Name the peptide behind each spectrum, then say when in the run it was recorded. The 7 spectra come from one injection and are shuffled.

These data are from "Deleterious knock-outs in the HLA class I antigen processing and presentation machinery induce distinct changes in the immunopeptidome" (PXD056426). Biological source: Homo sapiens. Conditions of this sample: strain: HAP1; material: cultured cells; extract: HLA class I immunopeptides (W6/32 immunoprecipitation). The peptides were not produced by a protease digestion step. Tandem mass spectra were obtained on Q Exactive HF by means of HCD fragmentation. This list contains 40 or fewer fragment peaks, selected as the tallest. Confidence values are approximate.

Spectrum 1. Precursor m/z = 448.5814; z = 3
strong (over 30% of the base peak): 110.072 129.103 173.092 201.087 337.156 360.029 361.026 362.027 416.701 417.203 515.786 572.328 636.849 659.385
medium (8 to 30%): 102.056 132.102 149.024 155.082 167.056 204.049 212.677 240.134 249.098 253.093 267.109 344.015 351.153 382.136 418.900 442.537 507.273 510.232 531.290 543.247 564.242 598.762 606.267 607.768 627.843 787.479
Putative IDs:
1. AELNEKKNERL	99%
Fragment assignments: {"132.10": "y_1+", "531.29": "y_4+", "659.39": "y_5+", "787.48": "y_6+", "515.79": "y_8++", "572.33": "y_9++", "636.85": "y_10++", "201.09": "b_2+", "507.27": "y_8-NH3++", "627.84": "y_10-H2O++", "173.09": "a_2+", "102.06": "imm. E"}
RT: 24.6 min

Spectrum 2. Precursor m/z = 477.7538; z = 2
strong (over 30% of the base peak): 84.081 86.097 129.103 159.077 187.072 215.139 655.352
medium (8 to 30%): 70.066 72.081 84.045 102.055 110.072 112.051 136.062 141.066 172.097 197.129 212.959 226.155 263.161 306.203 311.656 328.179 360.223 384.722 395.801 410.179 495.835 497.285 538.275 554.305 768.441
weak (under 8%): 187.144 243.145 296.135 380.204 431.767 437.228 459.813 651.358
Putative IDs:
1. GEITGHNKV	99%
Fragment assignments: {"360.22": "y_3+", "497.29": "y_4+", "554.31": "y_5+", "655.35": "y_6+", "328.18": "y_6++", "768.44": "y_7+", "384.72": "y_7++", "187.07": "b_2+", "159.08": "a_2+", "187.14": "int. IT-CO", "197.13": "int. IT-H2O", "215.14": "int. IT", "243.15": "int. NK", "296.14": "int. TGH", "380.20": "int. HNK", "410.18": "int. TGHN", "437.23": "int. GHNK", "72.08": "imm. V", "84.05": "imm. E-H2O", "84.08": "imm. K-NH3", "86.10": "imm. L/I", "102.06": "imm. E", "110.07": "imm. H"}
RT: 20.3 min

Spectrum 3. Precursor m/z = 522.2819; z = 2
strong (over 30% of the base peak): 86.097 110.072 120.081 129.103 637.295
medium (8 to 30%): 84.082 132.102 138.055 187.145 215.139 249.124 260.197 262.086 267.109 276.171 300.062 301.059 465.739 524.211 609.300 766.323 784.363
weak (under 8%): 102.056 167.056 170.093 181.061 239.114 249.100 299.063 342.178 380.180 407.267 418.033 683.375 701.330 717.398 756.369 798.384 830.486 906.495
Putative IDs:
1. HEEAGIFKL	99%
Fragment assignments: {"132.10": "y_1+", "260.20": "y_2+", "407.27": "y_3+", "906.50": "y_8+", "267.11": "b_2+", "524.21": "b_5+", "637.30": "b_6+", "784.36": "b_7+", "249.10": "b_2-H2O+", "239.11": "a_2+", "609.30": "a_6+", "756.37": "a_7+", "276.17": "int. FK", "84.08": "imm. K-NH3", "86.10": "imm. L/I", "102.06": "imm. E", "110.07": "imm. H", "120.08": "imm. F"}
RT: 74.4 min

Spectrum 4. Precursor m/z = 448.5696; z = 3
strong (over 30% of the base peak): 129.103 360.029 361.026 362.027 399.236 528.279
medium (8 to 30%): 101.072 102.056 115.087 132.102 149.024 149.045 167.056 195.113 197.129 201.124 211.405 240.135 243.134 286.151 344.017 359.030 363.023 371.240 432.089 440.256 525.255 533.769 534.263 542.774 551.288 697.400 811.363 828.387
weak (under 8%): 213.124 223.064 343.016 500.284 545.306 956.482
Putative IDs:
1. RELENGEKQQL	99%
Fragment assignments: {"132.10": "y_1+", "286.15": "b_2+", "399.24": "b_3+", "528.28": "b_4+", "828.39": "b_7+", "956.48": "b_8+", "542.77": "b_9++", "243.13": "y_2-NH3+", "811.36": "b_7-NH3+", "533.77": "b_9-H2O++", "534.26": "b_9-NH3++", "371.24": "a_3+", "500.28": "a_4+", "101.07": "imm. Q", "102.06": "imm. E"}
RT: 31.5 min

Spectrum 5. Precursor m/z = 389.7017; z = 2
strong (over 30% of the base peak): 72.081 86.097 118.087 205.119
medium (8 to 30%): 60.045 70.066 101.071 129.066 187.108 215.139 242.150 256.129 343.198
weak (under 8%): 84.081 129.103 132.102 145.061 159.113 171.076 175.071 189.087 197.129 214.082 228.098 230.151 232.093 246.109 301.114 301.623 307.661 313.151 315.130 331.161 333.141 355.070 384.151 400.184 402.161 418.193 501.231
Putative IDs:
1. GAITSGSSV	99%
Fragment assignments: {"118.09": "y_1+", "205.12": "y_2+", "129.07": "b_2+", "242.15": "b_3+", "343.20": "b_4+", "187.11": "y_2-H2O+", "331.16": "y_4-H2O+", "418.19": "y_5-H2O+", "101.07": "a_2+", "145.06": "int. SG", "171.08": "int. TS-H2O", "175.07": "int. SS", "189.09": "int. TS", "197.13": "int. IT-H2O", "214.08": "int. SGS-H2O", "215.14": "int. IT", "228.10": "int. TSG-H2O", "232.09": "int. SGS", "246.11": "int. TSG", "333.14": "int. TSGS", "60.05": "imm. S", "72.08": "imm. V", "86.10": "imm. L/I"}
RT: 43.4 min

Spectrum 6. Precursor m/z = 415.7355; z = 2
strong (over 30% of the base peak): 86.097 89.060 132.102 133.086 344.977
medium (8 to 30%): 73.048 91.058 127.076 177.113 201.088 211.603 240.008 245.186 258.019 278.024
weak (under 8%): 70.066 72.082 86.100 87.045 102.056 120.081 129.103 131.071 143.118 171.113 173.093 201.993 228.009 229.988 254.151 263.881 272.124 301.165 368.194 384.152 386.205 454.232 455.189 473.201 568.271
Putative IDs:
1. AEAGGSLLL	98%
Fragment assignments: {"132.10": "y_1+", "245.19": "y_2+", "201.09": "b_2+", "272.12": "b_3+", "473.20": "b_6+", "455.19": "b_6-H2O+", "568.27": "b_7-H2O+", "173.09": "a_2+", "86.10": "imm. L/I", "102.06": "imm. E"}
RT: 93.6 min

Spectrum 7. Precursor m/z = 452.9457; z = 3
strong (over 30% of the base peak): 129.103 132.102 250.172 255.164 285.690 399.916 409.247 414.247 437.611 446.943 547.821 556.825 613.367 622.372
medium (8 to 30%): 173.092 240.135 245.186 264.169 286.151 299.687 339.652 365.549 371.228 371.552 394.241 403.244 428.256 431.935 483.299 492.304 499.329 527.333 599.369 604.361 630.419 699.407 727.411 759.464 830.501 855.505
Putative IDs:
1. REKLAEKKELL	99%
Fragment assignments: {"132.10": "y_1+", "245.19": "y_2+", "630.42": "y_5+", "759.46": "y_6+", "830.50": "y_7+", "286.15": "b_2+", "414.25": "b_3+", "527.33": "b_4+", "264.17": "b_4++", "299.69": "b_5++", "727.41": "b_6+", "855.51": "b_7+", "428.26": "b_7++", "492.30": "b_8++", "556.83": "b_9++", "613.37": "b_10++", "371.23": "y_6-H2O++", "255.16": "b_4-H2O++", "483.30": "b_8-H2O++", "547.82": "b_9-H2O++", "604.36": "b_10-H2O++", "446.94": "precursor-H2O+++"}
RT: 33.7 min